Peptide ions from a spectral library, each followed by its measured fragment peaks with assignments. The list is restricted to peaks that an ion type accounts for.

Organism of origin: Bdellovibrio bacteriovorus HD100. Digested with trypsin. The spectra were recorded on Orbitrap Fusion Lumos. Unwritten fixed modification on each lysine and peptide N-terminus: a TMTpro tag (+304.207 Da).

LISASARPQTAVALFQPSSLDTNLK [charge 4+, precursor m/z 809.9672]
```text
120.081 | 169 <imm. F>;
254.113 | 89 <int PSS-H2O>;
272.123 | 47 <int PSS>;
276.134 | 88 <int FQ>;
305.214 | 34 <intact tag>;
418.298 | 93 <b1>;
451.319 | 576 <y1>;
500.235 | 114 <int PSSLD>;
531.382 | 48 <b2>;
564.403 | 251 <y2>;
631.355 | 33 <y9-NH3^2>;
639.865 | 92 <y9^2>;
665.395 | 54 <b10^2>;
678.446 | 188 <y3>;
700.911 | 252 <b11^2>;
750.445 | 407 <b12^2>;
779.493 | 175 <y4>;
785.964 | 982 <b13^2>;
842.506 | 999 <b14^2>;
876.508 | 45 <y5-H2O>;
877.495 | 47 <y5-NH3>;
894.520 | 221 <y5>;
916.040 | 475 <b15^2>;
980.070 | 611 <b16^2>;
1007.605 | 42 <y6>;
1094.636 | 49 <y7>;
1181.666 | 36 <y8>;
1260.709 | 36 <y9-H2O>;
1261.699 | 45 <y9-NH3>;
1278.722 | 133 <y9>
```
Match confidence: 99%

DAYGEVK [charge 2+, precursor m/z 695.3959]
```text
305.214 | 297 <intact tag>;
420.241 | 999 <b1>;
451.320 | 992 <y1>;
463.285 | 107 <a2>;
491.279 | 402 <b2>;
550.388 | 562 <y2>;
626.345 | 155 <a3>;
654.341 | 457 <b3>;
679.432 | 167 <y3>;
686.395 | 94 <precursor-H2O^2>;
711.367 | 255 <b4>;
736.452 | 601 <y4>;
812.413 | 142 <a5>;
840.405 | 826 <b5>;
899.514 | 313 <y5>;
911.479 | 129 <a6>;
939.474 | 636 <b6>;
970.554 | 606 <y6>
```
Match confidence: 99%

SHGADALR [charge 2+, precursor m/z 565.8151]
```text
175.119 | 373 <y1>;
288.203 | 61 <y2>;
305.214 | 43 <intact tag>;
329.186 | 43 <b4^2>;
342.214 | 70 <y3-NH3>;
359.240 | 999 <y3>;
364.253 | 40 <a1>;
381.152 | 63 <int HGAD>;
386.699 | 696 <b5^2>;
392.248 | 172 <b1>;
422.218 | 395 <b6^2>;
457.240 | 52 <y4-NH3>;
474.268 | 80 <y4>;
529.304 | 62 <b2>;
556.810 | 124 <precursor-H2O^2>;
557.303 | 71 <precursor-NH3^2>;
602.327 | 117 <y6>;
657.365 | 46 <b4>;
722.362 | 39 <y7-NH3>;
739.384 | 163 <y7>;
772.391 | 366 <b5>;
843.428 | 130 <b6>
```
Match confidence: 99%